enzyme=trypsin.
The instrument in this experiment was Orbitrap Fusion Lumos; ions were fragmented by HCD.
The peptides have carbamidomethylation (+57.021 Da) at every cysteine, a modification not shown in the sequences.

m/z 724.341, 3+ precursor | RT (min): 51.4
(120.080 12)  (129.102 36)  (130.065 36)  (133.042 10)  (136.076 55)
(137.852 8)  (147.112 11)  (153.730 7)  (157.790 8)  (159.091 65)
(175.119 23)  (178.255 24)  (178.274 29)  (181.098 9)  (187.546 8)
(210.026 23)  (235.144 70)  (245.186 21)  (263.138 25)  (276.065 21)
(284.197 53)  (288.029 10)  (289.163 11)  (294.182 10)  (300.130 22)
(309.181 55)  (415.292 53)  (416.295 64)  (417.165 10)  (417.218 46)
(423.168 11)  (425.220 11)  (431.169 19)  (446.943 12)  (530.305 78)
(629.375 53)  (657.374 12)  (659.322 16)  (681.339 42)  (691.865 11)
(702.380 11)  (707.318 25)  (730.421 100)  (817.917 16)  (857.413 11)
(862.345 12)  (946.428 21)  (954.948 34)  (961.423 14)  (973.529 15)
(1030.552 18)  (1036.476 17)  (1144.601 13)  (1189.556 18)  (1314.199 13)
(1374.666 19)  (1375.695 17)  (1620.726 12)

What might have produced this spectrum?
VYCDMKTENGGWTVIQNR (confident)

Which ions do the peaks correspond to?
  133.04 immonium C(cam)
  136.08 immonium Y
  159.09 immonium W
  175.12 y1
  235.14 a2
  263.14 b2
  276.07 int(CD)
  289.16 y2
  417.22 y3
  423.17 b3
  530.31 y4
  629.38 y5
  730.42 y6
  946.43 y16-NH3++
  954.95 y16++
  973.53 y8
  1030.55 y9
  1036.48 y17++
  1144.60 y10
  1374.67 y12

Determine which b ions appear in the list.
b2 and b3.